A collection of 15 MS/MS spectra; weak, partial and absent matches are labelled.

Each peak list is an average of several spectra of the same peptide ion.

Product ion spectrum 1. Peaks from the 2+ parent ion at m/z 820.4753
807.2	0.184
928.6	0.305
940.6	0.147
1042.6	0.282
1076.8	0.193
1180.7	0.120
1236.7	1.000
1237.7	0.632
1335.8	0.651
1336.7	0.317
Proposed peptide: [iTRAQ8plex]-VGHDNLIGEIIR (probable, 90%)
Fragment ions: [(1042.6, "y_9"), (1236.7, "y_11 +GH"), (940.6, "b_6"), (1335.8, "b_10-NH3"), (1237.7, "y_11+i"), (1336.7, "b_10-NH3+i")]

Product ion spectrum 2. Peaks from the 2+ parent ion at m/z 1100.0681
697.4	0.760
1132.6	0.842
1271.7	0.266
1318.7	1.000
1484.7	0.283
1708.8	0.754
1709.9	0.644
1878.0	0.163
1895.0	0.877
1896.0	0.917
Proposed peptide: [iTRAQ8plex]-WNFEWFGSGSPGLLAAR (probable, 90%)
Fragment ions: [(697.4, "y_7"), (1132.6, "y_12"), (1318.7, "y_13 +W"), (1708.8, "y_16 +NFE"), (1271.7, "b_7"), (1484.7, "b_10-H2O"), (1709.9, "y_16+i")]

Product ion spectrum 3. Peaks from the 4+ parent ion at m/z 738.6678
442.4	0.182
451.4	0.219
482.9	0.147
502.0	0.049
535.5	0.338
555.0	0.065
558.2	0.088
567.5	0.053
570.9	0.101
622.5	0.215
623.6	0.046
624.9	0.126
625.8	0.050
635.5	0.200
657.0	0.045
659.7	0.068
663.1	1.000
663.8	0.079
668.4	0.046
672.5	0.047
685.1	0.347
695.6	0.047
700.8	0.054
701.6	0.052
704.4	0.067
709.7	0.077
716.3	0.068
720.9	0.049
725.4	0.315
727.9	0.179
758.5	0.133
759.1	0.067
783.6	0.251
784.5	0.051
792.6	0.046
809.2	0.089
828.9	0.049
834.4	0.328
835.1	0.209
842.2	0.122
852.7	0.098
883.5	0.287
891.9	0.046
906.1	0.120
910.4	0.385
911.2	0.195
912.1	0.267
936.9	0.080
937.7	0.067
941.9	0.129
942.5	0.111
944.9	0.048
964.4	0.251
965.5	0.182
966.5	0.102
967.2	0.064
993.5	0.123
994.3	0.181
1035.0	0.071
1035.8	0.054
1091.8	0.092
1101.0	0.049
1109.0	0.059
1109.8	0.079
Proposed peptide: [iTRAQ8plex]-STELPSTLDSTFVEAWK[iTRAQ8plex]K[iTRAQ8plex] (secure, 99%)
Fragment ions: [(451.4, "y_1 +K[iTRAQ8plex]"), (883.5, "y_2 +K[iTRAQ8plex]"), (442.4, "y_2^2"), (535.5, "y_3^2 +W"), (635.5, "y_5^2 +EA"), (685.1, "y_6^2 +V"), (809.2, "y_8^2 +TF"), (852.7, "y_9^2 +S"), (910.4, "y_10^2 +D"), (622.5, "b_3 +[iTRAQ8plex]-STE"), (624.9, "b_9^2"), (668.4, "b_10^2 +S"), (792.6, "b_12^2 +TF"), (842.2, "b_13^2 +V"), (1035.0, "b_16^2 +EAW"), (783.6, "b_12-H2O^2"), (623.6, "b_3+i")]

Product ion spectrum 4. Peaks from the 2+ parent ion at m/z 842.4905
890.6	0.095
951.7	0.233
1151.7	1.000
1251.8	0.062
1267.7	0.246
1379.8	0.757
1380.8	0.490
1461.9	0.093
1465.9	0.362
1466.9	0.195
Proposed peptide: [iTRAQ8plex]-IDISGVNTEK[iTRAQ8plex] (uncertain, 60%)
Fragment ions: [(951.7, "y_6"), (1151.7, "y_8 +IS")]

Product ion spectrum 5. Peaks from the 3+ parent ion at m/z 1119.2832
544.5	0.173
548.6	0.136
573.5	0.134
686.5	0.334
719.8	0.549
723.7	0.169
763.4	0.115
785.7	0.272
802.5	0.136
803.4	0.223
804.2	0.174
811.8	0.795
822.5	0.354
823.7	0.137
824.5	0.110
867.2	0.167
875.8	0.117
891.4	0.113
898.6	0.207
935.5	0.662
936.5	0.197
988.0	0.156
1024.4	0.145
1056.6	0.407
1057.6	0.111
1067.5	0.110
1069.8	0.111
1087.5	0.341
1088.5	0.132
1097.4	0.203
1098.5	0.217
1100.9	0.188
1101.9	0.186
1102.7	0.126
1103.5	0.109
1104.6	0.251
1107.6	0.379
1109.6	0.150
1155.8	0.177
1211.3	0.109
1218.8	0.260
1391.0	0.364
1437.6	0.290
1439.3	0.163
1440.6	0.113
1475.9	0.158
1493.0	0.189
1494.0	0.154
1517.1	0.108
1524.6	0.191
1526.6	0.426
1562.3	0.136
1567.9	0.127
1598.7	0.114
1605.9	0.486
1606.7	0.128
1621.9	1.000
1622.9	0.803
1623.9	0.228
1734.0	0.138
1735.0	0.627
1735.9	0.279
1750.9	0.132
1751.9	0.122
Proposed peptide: [iTRAQ8plex]-TAVFVLSTLQQIEPSPGQVSALVLC[Carbamidomethyl]HTR (secure, 99%)
Fragment ions: [(573.5, "y_4"), (686.5, "y_5 +L"), (785.7, "y_6 +V"), (898.6, "y_7 +L"), (1056.6, "y_9 +SA"), (1155.8, "y_10 +V"), (1437.6, "y_13 +PGQ"), (719.8, "y_13^2"), (1621.9, "y_15 +PS"), (811.8, "y_15^2"), (1750.9, "y_16 +E"), (1211.3, "y_22^2"), (1391.0, "y_25^2 +FVL"), (822.5, "b_5"), (935.5, "b_6 +L"), (1493.0, "b_11"), (1605.9, "b_12 +I"), (1735.0, "b_13 +E"), (1218.8, "b_9-H2O"), (1475.9, "y_27^2 or b_11-NH3"), (823.7, "b_5+i"), (936.5, "b_6+i"), (1057.6, "y_9+i"), (1494.0, "b_11+i"), (1606.7, "b_12+i"), (1622.9, "y_15+i"), (1735.9, "b_13+i"), (1751.9, "y_16+i")]

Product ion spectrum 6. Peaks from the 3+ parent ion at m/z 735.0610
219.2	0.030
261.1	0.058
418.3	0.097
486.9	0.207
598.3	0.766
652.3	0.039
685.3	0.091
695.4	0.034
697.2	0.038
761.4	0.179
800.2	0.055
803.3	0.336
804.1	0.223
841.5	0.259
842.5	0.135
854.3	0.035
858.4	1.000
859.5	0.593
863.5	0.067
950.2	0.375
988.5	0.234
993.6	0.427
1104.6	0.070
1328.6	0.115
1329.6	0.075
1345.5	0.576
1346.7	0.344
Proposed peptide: [iTRAQ8plex]-LEFFFDQNPYFK[iTRAQ8plex] (secure, 99%)
Fragment ions: [(598.3, "y_2 +FK[iTRAQ8plex]"), (761.4, "y_3 +Y"), (858.4, "y_4 +P"), (486.9, "y_5^2 +N"), (418.3, "b_1 +[iTRAQ8plex]-L"), (841.5, "b_4 +EFF"), (988.5, "b_5 +F"), (803.3, "b_10^2"), (1328.6, "b_8-NH3"), (842.5, "b_4+i"), (859.5, "y_4+i"), (1329.6, "b_8-NH3+i")]

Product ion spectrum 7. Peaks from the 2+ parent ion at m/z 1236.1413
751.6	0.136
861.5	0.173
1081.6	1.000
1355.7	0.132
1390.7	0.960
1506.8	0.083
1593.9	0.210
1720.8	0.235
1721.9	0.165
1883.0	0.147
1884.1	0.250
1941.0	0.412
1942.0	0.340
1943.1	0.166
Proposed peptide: [iTRAQ8plex]-LLGYNTDC[Carbamidomethyl]IGSISAIEDGLR (probable, 90%)
Fragment ions: [(1390.7, "y_13"), (1720.8, "y_16 +NTD"), (1884.1, "y_17 +Y"), (1941.0, "y_18 +G"), (751.6, "b_4"), (1081.6, "b_7 +NTD"), (1883.0, "b_15"), (1593.9, "b_12-H2O"), (1721.9, "y_16+i"), (1942.0, "y_18+i")]

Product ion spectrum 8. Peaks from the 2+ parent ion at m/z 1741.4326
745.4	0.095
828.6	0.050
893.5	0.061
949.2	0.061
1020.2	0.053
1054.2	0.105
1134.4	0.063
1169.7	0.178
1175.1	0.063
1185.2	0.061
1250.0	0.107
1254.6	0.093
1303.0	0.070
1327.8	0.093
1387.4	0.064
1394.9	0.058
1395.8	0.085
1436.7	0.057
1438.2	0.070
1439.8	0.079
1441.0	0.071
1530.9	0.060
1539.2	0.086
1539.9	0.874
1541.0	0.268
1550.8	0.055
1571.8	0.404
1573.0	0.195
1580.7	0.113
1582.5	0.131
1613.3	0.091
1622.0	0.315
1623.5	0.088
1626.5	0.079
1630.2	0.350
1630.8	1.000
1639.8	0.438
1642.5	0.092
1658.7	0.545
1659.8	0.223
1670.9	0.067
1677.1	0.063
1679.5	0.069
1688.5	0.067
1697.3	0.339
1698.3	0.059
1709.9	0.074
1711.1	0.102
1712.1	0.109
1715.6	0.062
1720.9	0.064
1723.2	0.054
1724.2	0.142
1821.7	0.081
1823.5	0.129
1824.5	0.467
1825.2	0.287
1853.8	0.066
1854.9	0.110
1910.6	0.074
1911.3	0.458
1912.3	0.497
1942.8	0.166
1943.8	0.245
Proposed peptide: [iTRAQ8plex]-ALGLPNAIDGTLVGNLSPELVLAAADSAETVDA (probable, 90%)
Fragment ions: [(949.2, "y_10"), (1571.8, "y_16"), (1658.7, "y_17 +S"), (1942.8, "y_20 +GNL"), (1169.7, "b_9"), (1327.8, "b_11 +GT"), (1539.9, "b_13 +LV"), (1711.1, "b_15 +GN"), (1911.3, "b_17 +LS"), (1541.0, "b_13+i"), (1573.0, "y_16+i"), (1659.8, "y_17+i"), (1712.1, "b_15+i"), (1912.3, "b_17+i"), (1943.8, "y_20+i")]

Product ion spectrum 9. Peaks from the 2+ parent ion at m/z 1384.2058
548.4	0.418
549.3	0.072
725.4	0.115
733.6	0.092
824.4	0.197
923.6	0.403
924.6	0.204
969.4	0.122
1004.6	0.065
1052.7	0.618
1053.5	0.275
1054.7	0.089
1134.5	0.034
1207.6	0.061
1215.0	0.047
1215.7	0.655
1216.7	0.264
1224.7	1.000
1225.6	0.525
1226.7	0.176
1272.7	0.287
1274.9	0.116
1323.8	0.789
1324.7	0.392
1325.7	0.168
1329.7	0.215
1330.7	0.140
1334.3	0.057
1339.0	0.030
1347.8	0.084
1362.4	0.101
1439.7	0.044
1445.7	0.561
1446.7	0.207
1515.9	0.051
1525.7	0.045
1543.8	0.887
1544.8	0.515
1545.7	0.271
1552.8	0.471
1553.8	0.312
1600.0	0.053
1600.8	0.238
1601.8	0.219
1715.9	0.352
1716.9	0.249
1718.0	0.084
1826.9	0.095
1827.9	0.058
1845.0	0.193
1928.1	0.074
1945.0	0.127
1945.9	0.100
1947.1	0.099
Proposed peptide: [iTRAQ8plex]-FIC[Carbamidomethyl]VVEYGGDVGPTFC[Carbamidomethyl]NPK[iTRAQ8plex] (secure, 99%)
Fragment ions: [(548.4, "y_2 +PK[iTRAQ8plex]"), (969.4, "y_5 +FC[Carbamidomethyl]N"), (1224.7, "y_8 +GPT"), (1323.8, "y_9 +V"), (1552.8, "y_12 +GGD"), (1715.9, "y_13 +Y"), (1845.0, "y_14 +E"), (725.4, "b_3 +[iTRAQ8plex]-FIC[Carbamidomethyl]"), (824.4, "b_4 +V"), (923.6, "b_5 +V"), (1052.7, "b_6 +E"), (1215.7, "b_7 +Y"), (1272.7, "b_8 +G"), (1329.7, "b_9 +G"), (1543.8, "b_11 +DV"), (1600.8, "b_12 +G"), (1207.6, "y_8-NH3"), (1826.9, "y_14-H2O"), (1525.7, "b_11-H2O"), (1928.1, "b_15-H2O"), (1515.9, "a_11"), (549.3, "y_2+i"), (924.6, "b_5+i"), (1216.7, "b_7+i"), (1225.6, "y_8+i"), (1324.7, "y_9+i"), (1330.7, "b_9+i"), (1544.8, "b_11+i"), (1553.8, "y_12+i"), (1601.8, "b_12+i"), (1716.9, "y_13+i")]

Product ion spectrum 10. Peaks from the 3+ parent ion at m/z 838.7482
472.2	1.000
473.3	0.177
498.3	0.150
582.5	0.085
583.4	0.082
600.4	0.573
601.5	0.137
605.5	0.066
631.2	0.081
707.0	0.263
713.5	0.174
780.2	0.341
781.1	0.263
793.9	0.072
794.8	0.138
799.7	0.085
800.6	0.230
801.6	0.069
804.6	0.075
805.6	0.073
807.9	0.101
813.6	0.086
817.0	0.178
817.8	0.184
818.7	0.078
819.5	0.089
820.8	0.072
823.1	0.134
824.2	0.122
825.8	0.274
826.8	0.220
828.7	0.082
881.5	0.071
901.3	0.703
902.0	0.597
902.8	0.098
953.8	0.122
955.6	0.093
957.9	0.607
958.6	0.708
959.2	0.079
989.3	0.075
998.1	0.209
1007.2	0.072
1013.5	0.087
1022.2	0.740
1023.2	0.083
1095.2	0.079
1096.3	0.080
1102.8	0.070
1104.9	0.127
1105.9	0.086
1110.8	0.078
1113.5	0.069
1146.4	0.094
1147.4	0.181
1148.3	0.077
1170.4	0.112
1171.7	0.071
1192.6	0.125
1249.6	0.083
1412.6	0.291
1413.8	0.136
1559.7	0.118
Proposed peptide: [iTRAQ8plex]-ASNLEEDEGYFLELQPAER (probable, 90%)
Fragment ions: [(472.2, "y_4"), (600.4, "y_5 +Q"), (713.5, "y_6 +L"), (955.6, "y_8 +LE"), (1102.8, "y_9 +F"), (819.5, "b_5"), (1192.6, "b_8 +EDE"), (1249.6, "b_9 +G"), (1412.6, "b_10 +Y"), (707.0, "b_10^2"), (1559.7, "b_11 +F"), (780.2, "b_11^2"), (901.3, "b_13^2 +LE"), (957.9, "b_14^2 +L"), (1022.2, "b_15^2 +Q"), (473.3, "y_4+i"), (601.5, "y_5+i")]

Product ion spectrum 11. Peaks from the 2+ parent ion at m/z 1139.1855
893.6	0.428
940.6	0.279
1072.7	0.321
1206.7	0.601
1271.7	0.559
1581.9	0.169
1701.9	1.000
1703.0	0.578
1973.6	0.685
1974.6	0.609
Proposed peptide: [iTRAQ8plex]-ALSPATLLAELNTIGGK[iTRAQ8plex] (probable, 90%)
Fragment ions: [(893.6, "y_6"), (1206.7, "y_9 +AEL"), (1701.9, "y_14"), (1271.7, "b_10"), (940.6, "b_7-H2O"), (1581.9, "b_13-H2O"), (1703.0, "y_14+i")]

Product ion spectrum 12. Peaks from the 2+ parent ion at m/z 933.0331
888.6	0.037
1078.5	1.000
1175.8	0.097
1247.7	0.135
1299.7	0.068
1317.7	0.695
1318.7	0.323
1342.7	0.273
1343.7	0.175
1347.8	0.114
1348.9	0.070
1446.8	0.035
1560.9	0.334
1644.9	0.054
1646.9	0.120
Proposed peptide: [iTRAQ8plex]-NVTASSDVPAAPK[iTRAQ8plex] (probable, 90%)
Fragment ions: [(1347.8, "y_11"), (1446.8, "y_12 +V"), (1078.5, "b_8"), (1317.7, "b_11 +PAA"), (1299.7, "b_11-H2O"), (1175.8, "y_9 or b_9"), (1318.7, "b_11+i"), (1348.9, "y_11+i")]

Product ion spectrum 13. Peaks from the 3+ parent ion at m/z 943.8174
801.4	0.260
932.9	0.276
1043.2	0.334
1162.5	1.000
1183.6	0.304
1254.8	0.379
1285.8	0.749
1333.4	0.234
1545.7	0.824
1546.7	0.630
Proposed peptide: [iTRAQ8plex]-SDMYFFSPEHPPLTEPAQK[iTRAQ8plex] (uncertain, 60%)
Fragment ions: [(1162.5, "y_17^2"), (801.4, "b_4"), (1545.7, "b_10"), (932.9, "y_14-H2O^2 or y_14-NH3^2"), (1546.7, "b_10+i")]

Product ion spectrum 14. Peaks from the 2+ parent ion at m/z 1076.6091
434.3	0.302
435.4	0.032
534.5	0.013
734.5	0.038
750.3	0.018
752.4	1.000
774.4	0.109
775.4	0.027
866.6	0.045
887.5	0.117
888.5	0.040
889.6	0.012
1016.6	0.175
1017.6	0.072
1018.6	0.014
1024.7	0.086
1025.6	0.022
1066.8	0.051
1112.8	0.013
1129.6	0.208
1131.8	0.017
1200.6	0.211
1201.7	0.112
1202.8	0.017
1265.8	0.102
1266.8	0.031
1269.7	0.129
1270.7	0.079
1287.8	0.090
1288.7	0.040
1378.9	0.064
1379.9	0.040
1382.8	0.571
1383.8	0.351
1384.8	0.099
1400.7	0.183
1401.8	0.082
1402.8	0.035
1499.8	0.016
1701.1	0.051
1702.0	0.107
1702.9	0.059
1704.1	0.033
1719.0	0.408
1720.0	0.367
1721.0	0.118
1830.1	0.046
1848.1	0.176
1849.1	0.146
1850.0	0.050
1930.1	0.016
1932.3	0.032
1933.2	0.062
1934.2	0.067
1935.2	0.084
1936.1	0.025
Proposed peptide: [iTRAQ8plex]-EPNEIEIASLPGFK[iTRAQ8plex] (secure, 99%)
Fragment ions: [(752.4, "y_4"), (1265.8, "y_9"), (1378.9, "y_10 +I"), (1719.0, "y_13 +PNE"), (434.3, "b_1 +[iTRAQ8plex]-E"), (774.4, "b_4 +PNE"), (887.5, "b_5 +I"), (1016.6, "b_6 +E"), (1129.6, "b_7 +I"), (1200.6, "b_8 +A"), (1287.8, "b_9 +S"), (1400.7, "b_10 +L"), (734.5, "y_4-H2O"), (1701.1, "y_13-H2O"), (1269.7, "b_9-H2O"), (1382.8, "b_10-H2O"), (1702.0, "b_13 or y_13-NH3"), (435.4, "b_1+i"), (775.4, "b_4+i"), (888.5, "b_5+i"), (1017.6, "b_6+i"), (1201.7, "b_8+i"), (1266.8, "y_9+i"), (1288.7, "b_9+i"), (1379.9, "y_10+i"), (1383.8, "b_10-H2O+i"), (1401.8, "b_10+i"), (1720.0, "y_13+i")]

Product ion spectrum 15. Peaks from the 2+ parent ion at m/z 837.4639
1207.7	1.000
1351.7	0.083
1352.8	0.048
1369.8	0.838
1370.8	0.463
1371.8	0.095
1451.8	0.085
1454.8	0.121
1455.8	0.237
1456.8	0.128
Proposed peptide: [iTRAQ8plex]-YPEEASELK[iTRAQ8plex] (uncertain, 60%)
Fragment ions: -

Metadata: Material from Arabidopsis thaliana was analysed. Method used for fragmentation: CID. Fragment masses are of low resolution, good to about 0.5 m/z.